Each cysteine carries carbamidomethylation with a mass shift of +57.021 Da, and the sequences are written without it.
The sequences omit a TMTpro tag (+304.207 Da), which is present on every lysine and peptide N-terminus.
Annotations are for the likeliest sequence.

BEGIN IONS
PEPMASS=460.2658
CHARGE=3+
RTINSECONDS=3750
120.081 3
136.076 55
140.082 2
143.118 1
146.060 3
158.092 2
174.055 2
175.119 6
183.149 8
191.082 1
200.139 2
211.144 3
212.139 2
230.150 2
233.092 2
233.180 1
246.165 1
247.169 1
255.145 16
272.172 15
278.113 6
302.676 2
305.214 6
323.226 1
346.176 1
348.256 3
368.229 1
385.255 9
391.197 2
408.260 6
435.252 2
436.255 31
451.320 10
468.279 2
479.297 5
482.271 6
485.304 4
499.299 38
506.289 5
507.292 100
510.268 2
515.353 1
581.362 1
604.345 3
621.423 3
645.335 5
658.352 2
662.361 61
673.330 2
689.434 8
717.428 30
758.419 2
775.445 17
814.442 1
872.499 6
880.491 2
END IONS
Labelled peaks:
m/z 175.119: y1 +R
m/z 272.172: y2 +P
m/z 385.255: y3 +L
m/z 499.299: y4 +N
m/z 662.361: y5 +Y
m/z 775.445: y6 +L
m/z 872.499: y7 +P
m/z 436.255: b1 +M
m/z 507.292: b2 +A
m/z 604.345: b3 +P
m/z 717.428: b4 +L
m/z 880.491: b5 +Y
m/z 158.092: y1-NH3
m/z 255.145: y2-NH3
m/z 368.229: y3-NH3
m/z 482.271: y4-NH3
m/z 645.335: y5-NH3
m/z 758.419: y6-NH3
m/z 408.260: a1
m/z 479.297: a2
m/z 689.434: a4
m/z 183.149: int. PL-CO
m/z 211.144: int. PL
m/z 278.113: int. YN
m/z 391.197: int. LYN
m/z 136.076: imm. Y
m/z 305.214: cleaved tag
Leading candidate: MAPLYNLPR
Confidence: near certain
Modified residues: only the fixed ones
Calculated mass: 1377.7763 Da
Matched intensity: 87%
Measured neutral mass: 1377.776 Da
Order not fixed by the main ion series: none

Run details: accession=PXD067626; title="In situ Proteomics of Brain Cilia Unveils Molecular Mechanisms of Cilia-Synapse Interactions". Sample organism: Mus musculus. Recorded for this sample: extract: streptavidin-enriched biotinylated proteins; fraction: fraction 10. Peptides were generated by digestion with trypsin. Which fragmentation method? HCD.